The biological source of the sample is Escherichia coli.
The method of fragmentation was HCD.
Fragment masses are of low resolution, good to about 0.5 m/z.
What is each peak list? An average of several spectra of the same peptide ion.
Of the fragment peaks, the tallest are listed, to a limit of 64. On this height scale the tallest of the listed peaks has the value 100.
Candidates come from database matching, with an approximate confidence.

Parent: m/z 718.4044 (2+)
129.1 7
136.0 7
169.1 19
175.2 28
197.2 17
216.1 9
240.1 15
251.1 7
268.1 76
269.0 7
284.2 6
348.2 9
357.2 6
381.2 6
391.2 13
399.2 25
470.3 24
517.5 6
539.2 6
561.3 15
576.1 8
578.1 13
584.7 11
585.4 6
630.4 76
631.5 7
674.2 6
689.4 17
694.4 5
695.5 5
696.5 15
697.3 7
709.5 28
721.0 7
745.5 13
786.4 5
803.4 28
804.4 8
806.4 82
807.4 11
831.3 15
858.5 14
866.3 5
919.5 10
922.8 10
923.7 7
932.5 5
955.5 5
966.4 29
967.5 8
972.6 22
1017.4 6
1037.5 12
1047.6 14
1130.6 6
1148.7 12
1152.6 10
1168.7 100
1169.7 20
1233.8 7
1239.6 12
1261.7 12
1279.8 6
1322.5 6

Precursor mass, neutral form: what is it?
From (m/z − 1.00728) × 2 we get 1434.794 Da.

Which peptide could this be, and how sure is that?
Q[-17.0265]RPVNLDLQTIR
Posterior probability: 0.99

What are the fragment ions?
m/z 1168.7: y10
m/z 806.4: b7
m/z 268.1: b2
m/z 630.4: y5
m/z 175.2: y1
m/z 709.5: prec-H2O++
m/z 972.6: y8
m/z 1169.7: y10 M+1
m/z 240.1: a2
m/z 561.3: b5-NH3
m/z 858.5: y7
m/z 1047.6: b9
m/z 745.5: y6
m/z 1148.7: b10
m/z 1261.7: b11
m/z 807.4: b7 M+1
m/z 919.5: b8
m/z 348.2: b3-NH3
m/z 576.1: y10-H2O++
m/z 251.1: b2-NH3
m/z 1233.8: a11
m/z 631.5: y5 M+1
m/z 517.5: y4
m/z 1130.6: b10-H2O
m/z 955.5: y8-NH3

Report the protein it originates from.
Succinate dehydrogenase cytochrome b556 subunit (sdhC, P69054), residues 8 to 19.

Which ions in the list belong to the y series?
y1, y4, y5, y6, y7, y8 and y10.

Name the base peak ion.
The identity of the m/z 1168.7 peak is y10: the last 10 residues (PVNLDLQTIR), charge 1+.

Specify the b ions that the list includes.
b2, b7, b8, b9, b10 and b11.